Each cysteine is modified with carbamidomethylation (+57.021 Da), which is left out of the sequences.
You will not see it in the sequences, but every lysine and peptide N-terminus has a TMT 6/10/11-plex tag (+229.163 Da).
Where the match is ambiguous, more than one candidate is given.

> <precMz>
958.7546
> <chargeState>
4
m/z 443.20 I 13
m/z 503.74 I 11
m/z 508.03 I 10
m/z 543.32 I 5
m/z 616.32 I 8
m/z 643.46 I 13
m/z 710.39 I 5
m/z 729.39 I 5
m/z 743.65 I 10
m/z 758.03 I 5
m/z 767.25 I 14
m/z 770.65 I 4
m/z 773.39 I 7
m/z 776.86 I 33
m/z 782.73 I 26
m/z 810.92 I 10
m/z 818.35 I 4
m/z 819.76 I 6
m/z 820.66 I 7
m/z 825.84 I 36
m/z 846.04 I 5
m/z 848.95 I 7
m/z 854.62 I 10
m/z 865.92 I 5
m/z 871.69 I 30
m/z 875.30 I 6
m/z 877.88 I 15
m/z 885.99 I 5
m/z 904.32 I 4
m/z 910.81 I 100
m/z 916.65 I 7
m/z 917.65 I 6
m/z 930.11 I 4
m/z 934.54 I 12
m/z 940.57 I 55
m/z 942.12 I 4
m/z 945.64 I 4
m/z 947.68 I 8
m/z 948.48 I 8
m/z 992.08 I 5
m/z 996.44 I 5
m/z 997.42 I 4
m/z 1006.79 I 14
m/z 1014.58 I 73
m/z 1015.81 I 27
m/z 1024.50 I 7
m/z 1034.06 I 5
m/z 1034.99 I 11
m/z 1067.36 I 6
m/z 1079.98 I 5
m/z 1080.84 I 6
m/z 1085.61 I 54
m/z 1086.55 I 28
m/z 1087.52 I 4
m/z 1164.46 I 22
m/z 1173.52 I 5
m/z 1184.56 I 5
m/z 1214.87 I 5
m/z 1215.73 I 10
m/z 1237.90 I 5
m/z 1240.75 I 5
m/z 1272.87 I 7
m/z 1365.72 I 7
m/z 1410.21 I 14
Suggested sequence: no reliable match

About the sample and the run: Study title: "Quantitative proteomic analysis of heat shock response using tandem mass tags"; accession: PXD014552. The sample was sourced from Saccharomyces cerevisiae. Fragment tolerance: 0.5 m/z.